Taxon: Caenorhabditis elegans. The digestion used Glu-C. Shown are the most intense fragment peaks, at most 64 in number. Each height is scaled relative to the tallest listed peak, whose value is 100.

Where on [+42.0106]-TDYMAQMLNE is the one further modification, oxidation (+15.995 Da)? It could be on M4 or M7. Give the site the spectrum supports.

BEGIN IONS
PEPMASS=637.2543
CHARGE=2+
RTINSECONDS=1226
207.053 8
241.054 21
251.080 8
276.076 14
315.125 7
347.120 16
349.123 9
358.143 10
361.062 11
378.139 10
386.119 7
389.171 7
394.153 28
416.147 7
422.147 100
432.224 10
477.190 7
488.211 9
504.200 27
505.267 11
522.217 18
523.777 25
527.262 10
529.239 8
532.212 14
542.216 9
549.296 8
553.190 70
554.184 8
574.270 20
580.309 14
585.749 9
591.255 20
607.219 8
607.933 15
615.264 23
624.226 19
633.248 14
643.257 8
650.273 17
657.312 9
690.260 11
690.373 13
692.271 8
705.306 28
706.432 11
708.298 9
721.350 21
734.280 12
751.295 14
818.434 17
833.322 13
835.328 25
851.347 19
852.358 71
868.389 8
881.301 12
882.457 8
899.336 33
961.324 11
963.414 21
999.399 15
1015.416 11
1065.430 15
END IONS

y4 at 522.217, b4 at 553.190 and b5 at 624.226 can be explained by M7 but not by M4. So it is M7: [+42.0106]-TDYMAQM[+15.9949]LNE.

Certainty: 99%
Fragment assignments:
394.153,a3
422.147,b3
504.200,y4-H2O
522.217,y4
553.190,b4
624.226,b5
633.248,y5-NH3
650.273,y5
657.312,y6-CH4SO
734.280,b6-H2O
835.328,y7-NH3
852.358,y7
881.301,b7-H2O
1015.416,y8